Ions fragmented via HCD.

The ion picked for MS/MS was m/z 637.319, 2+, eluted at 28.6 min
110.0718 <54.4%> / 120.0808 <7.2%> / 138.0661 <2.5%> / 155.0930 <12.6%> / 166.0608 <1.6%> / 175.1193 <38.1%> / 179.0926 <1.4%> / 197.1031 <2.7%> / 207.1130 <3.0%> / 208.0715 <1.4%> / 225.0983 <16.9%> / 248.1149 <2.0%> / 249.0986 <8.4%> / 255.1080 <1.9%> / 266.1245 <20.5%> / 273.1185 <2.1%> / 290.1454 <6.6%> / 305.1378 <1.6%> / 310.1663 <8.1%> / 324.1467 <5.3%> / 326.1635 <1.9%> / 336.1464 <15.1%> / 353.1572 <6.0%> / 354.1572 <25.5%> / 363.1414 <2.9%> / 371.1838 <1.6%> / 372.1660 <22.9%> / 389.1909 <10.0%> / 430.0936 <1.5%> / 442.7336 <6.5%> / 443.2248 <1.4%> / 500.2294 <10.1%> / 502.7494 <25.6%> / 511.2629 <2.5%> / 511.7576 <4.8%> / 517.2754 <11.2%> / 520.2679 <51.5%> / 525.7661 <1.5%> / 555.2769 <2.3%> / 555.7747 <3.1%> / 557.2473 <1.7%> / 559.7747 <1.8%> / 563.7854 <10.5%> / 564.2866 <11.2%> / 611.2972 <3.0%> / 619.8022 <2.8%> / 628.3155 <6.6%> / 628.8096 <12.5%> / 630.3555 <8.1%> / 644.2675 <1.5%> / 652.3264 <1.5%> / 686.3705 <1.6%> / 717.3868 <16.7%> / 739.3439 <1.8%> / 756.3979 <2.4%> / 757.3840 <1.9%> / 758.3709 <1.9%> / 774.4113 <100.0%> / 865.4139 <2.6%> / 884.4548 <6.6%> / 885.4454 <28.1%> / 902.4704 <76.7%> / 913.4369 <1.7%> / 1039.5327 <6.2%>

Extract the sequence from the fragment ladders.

At charge 2+, a precursor m/z of 637.319 gives a neutral mass of 1272.623 Da.

y series, read from the C-terminus, beginning at water plus a proton (19.018):
y1 175.1193: +156.1015 = R
y2 290.1454: +115.0261 = D
y4 517.2754: +227.1300 = a gap that fits A + R, or L/I + N, or Q + V (order open)
y5 630.3555: +113.0801 = L/I
y6 717.3868: +87.0313 = S
y7 774.4113: +57.0245 = G
y8 902.4704: +128.0591 = Q
y9 1039.5327: +137.0623 = H
How far from the last y ion to MH+? 234.10 = a gap that fits A + Y, or F + S, or H + P (order open)

b series, read from the N-terminus, starting from a proton (1.007):
b 372.1660: +371.1587 = a gap (residues unknown)
b 500.2294: +128.0634 = Q
b 557.2473: +57.0179 = G
b 644.2675: +87.0202 = S

Combined: (234.10 Da)HQGSL(227.1300 Da)DR. These steps give only the mass of each gap. Any L could be I.

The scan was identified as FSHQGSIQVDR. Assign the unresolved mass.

The gap of 234.10 is FS, calculated 234.100.
The gap of 227.1300 is QV, calculated 227.127.
Its calculated mass is 1272.621 Da, and the precursor gives 1272.623.

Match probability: 99%
Marked peaks: 175.1193 -> y1, 290.1454 -> y2, 517.2754 -> y4, 630.3555 -> y5, 717.3868 -> y6, 774.4113 -> y7, 902.4704 -> y8, 1039.5327 -> y9, 520.2679 -> y9^2, 563.7854 -> y10^2, 372.1660 -> b3, 500.2294 -> b4, 557.2473 -> b5, 644.2675 -> b6, 273.1185 -> y2-NH3, 756.3979 -> y7-H2O, 757.3840 -> y7-NH3, 884.4548 -> y8-H2O, 885.4454 -> y8-NH3, 442.7336 -> y8-H2O^2, 443.2248 -> y8-NH3^2, 511.2629 -> y9-H2O^2, 511.7576 -> y9-NH3^2, 555.2769 -> y10-NH3^2, 354.1572 -> b3-H2O, 739.3439 -> b7-H2O, 207.1130 -> a2, 628.3155 -> prec-H2O^2, 628.8096 -> prec-NH3^2, 197.1031 -> internal SH-CO, 225.0983 -> internal SH, 266.1245 -> internal HQ, 353.1572 -> internal SHQ, 110.0718 -> imm H, 120.0808 -> imm F, 555.7747 -> y10-NH3^2 iso1, 564.2866 -> y10^2 iso1